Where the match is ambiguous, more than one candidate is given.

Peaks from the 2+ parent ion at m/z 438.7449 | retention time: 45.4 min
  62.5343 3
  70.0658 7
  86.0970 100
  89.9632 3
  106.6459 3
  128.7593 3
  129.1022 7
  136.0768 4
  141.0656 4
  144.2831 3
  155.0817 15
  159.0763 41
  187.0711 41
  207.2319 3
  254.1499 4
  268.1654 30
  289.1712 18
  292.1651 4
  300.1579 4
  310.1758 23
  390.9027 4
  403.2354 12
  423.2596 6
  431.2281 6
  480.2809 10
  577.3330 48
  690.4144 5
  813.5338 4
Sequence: DALPGIYK
Match probability: 0.99
Monoisotopic mass: 875.4753 Da
Backbone bonds with an ion: 5 of 7
Precursor neutral mass: 875.475 Da
Labelled peaks: [(70.07, "imm P"), (86.10, "imm L/I"), (129.10, "y1-H2O"), (136.08, "imm Y"), (155.08, "internal PG"), (159.08, "a2"), (187.07, "b2"), (268.17, "internal LPG"), (289.17, "y5(2+)"), (292.17, "y2-H2O"), (300.16, "b3"), (310.18, "y2"), (423.26, "y3"), (431.23, "internal PGIY"), (480.28, "y4"), (577.33, "y5"), (690.41, "y6")]

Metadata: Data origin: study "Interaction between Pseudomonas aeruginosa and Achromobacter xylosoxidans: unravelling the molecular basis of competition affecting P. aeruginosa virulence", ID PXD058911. Organisms in this study: Pseudomonas aeruginosa and Achromobacter xylosoxidans. Digestion was done with trypsin. Instrument used: Q Exactive HF.